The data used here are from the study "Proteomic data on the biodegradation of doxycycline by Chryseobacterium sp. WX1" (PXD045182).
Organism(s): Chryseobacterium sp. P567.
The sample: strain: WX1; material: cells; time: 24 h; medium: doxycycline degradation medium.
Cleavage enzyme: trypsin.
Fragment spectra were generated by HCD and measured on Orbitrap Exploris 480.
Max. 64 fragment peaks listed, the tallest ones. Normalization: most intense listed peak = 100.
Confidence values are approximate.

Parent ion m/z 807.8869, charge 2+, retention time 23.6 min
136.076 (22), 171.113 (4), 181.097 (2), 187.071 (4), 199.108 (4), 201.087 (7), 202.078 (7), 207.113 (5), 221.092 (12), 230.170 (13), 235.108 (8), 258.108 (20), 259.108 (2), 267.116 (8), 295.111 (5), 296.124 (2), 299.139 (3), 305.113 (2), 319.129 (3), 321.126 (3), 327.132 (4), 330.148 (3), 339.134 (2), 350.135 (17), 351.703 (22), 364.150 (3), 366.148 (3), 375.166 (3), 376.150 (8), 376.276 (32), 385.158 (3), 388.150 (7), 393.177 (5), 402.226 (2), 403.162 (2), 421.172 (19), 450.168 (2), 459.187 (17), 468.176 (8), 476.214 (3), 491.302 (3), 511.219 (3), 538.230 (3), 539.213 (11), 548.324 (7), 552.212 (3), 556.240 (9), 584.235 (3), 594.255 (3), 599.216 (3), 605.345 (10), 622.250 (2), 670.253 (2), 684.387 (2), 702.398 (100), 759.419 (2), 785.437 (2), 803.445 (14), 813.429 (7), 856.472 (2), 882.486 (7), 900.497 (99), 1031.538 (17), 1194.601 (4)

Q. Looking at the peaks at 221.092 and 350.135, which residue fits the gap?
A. A gap of 129.043 fits glutamate (E), residue mass 129.043.

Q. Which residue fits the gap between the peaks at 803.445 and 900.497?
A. The peaks are 97.052 apart, matching proline (P) with residue mass 97.053.

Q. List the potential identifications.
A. YGEAYMPTPGGDK(tmt), confident

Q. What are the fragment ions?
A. 702.398 (y5), 900.497 (y7), 376.276 (y1), 136.076 (immonium Y), 258.108 (int GEA), 421.172 (b4), 350.135 (b3), 1031.538 (y8), 803.445 (y6), 230.170 (whole tag), 221.092 (b2), 605.345 (y4), 556.240 (a5), 235.108 (int AY), 267.116 (int YM-CO), 882.486 (y7-H2O), 201.087 (int EA), 548.324 (y3), 295.111 (int YM), 393.177 (a4), 207.113 (int AY-CO), 187.071 (int GE), 199.108 (int PT), 327.132 (int PGGD), 171.113 (int PT-CO), 1194.601 (y9), 491.302 (y2), 584.235 (b5), 330.148 (int MPT), 366.148 (int AYM), 364.150 (int EAY), 181.097 (int PT-H2O), 785.437 (y6-H2O), 402.226 (y6 2+), 403.162 (b4-H2O), 684.387 (y5-H2O)

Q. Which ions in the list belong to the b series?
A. b2, b3, b4 and b5.

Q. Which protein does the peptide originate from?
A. UDP-N-acetylglucosamine 1-carboxyvinyltransferase (murA, A0A1Z3W4A5, Chryseobacterium indologenes), residues 111 to 123 (not unique: other genes encoding it, 1).